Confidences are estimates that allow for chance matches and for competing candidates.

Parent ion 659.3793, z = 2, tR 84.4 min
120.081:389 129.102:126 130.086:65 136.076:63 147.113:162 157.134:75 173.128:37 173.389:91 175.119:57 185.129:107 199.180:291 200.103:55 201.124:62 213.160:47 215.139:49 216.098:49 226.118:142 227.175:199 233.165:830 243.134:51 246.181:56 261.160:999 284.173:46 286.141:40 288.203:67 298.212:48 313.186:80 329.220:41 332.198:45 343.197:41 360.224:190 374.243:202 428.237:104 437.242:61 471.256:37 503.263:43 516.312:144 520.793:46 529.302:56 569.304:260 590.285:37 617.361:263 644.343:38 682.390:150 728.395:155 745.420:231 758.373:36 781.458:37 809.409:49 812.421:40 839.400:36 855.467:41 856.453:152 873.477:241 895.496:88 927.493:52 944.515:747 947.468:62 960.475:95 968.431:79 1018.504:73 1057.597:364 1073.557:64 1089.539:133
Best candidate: FLIAQQTGVNVK
Probability correct: 99%
Other possibilities: none
PTMs: none
Chemical formula: C60H100N16O17
Monoisotopic mass: 1316.7452 Da
Bond coverage: 9 of 11
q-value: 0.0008
Observed mass: 1316.744 Da
Matched peaks: 120.081 (immonium F) | 129.102 (y1-H2O) | 130.086 (y1-NH3) | 147.113 (y1) | 157.134 (IA-CO internal) | 185.129 (IA internal) | 199.180 (LI-CO internal) | 200.103 (AQ internal) | 227.175 (LI internal) | 233.165 (a2) | 246.181 (y2) | 261.160 (b2) | 298.212 (LIA internal) | 313.186 (IAQ internal) | 343.197 (y3-NH3) | 360.224 (y3) | 374.243 (b3) | 428.237 (y8-H2O(2+)) | 437.242 (y8(2+)) | 516.312 (y5) | 520.793 (y10-NH3(2+)) | 529.302 (y10(2+)) | 617.361 (y6) | 728.395 (y7-NH3) | 745.420 (y7) | 855.467 (y8-H2O) | 856.453 (y8-NH3) | 873.477 (y8) | 927.493 (y9-NH3) | 944.515 (y9) | 1057.597 (y10)

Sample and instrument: Experimental condition: organism: human gut microbiota; material: fecal microbes (stool). Proteolysis was carried out with trypsin. Data were collected with HCD fragmentation on Orbitrap Fusion.